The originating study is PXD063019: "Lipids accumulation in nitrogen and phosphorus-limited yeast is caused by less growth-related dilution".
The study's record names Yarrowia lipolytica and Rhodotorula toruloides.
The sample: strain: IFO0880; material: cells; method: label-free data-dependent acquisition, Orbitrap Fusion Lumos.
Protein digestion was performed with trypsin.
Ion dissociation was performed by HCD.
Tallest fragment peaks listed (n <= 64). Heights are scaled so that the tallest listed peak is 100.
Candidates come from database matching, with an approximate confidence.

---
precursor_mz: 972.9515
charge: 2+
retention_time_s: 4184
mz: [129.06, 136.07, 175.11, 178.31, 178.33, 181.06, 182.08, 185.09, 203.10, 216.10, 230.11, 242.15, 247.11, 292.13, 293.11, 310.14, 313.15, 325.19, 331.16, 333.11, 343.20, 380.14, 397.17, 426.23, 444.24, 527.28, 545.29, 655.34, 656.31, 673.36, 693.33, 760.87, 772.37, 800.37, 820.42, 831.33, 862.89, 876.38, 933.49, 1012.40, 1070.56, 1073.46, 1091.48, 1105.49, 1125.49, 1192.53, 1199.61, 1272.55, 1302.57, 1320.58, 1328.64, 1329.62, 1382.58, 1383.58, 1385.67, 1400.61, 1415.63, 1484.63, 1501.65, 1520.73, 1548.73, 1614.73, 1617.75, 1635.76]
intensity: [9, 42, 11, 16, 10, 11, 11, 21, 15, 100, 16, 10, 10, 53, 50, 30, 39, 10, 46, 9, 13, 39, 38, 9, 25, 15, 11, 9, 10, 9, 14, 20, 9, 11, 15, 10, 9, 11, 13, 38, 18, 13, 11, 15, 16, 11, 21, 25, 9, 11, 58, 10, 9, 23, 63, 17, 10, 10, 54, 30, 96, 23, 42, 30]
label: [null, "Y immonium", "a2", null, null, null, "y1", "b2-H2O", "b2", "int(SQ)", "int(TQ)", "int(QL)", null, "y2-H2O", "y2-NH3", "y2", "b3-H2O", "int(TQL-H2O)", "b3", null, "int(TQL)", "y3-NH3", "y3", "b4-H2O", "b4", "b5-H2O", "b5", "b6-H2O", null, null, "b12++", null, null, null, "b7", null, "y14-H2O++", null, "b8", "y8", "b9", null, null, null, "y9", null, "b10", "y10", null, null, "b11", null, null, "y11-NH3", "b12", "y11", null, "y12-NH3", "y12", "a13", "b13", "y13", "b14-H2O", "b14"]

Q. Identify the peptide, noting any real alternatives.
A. {"TTQLTQFLHEEGYSQY": 0.99}

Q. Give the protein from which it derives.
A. Pre-mRNA-splicing factor ATP-dependent RNA helicase PRP16 (Rt10032_c02g0732, A0A511K9Q4, Rhodotorula toruloides), residues 645 to 660 (not unique: other genes encoding it, 2).

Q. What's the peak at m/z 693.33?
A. The m/z 693.33 peak is b12++, meaning the first 12 residues (TTQLTQFLHEEG), charge 2+.

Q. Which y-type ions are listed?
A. y1, y2, y3, y8, y9, y10, y11, y12 and y13.